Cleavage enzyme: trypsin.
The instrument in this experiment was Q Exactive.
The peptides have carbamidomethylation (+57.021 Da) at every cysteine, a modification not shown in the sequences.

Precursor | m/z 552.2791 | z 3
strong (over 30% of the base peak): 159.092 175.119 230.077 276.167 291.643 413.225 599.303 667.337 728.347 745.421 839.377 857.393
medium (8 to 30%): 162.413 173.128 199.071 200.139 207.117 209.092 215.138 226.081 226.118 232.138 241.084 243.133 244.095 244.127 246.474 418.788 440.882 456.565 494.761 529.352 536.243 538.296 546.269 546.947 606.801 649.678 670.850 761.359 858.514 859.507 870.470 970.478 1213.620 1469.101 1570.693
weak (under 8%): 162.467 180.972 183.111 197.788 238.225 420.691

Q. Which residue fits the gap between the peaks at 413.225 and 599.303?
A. A difference of 186.078 is observed; it matches tryptophan (W), residue mass 186.079.

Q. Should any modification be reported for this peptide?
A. None to report.

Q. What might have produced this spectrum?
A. ENAKLELEEWHTR
Match confidence: 99%

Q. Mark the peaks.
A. 159.09 W immonium; 175.12 y1; 200.14 internal-AK; 207.12 y3++; 215.14 internal-LE-CO; 226.08 b2-H2O; 243.13 internal-LE; 244.10 b2; 276.17 y2; 291.64 y4-NH3++; 413.23 y3; 538.30 b5-H2O; 546.27 p-H2O+++; 599.30 y4; 606.80 y9++; 667.34 b6-H2O; 670.85 y10++; 728.35 y5; 839.38 y6-H2O; 857.39 y6; 970.48 y7

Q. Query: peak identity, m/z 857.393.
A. The ion at m/z 857.393 is y6, corresponding to the last 6 residues (EEWHTR), charge 1+.

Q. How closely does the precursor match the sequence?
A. We calculate m/z 552.2776, so the error is +2.6 ppm.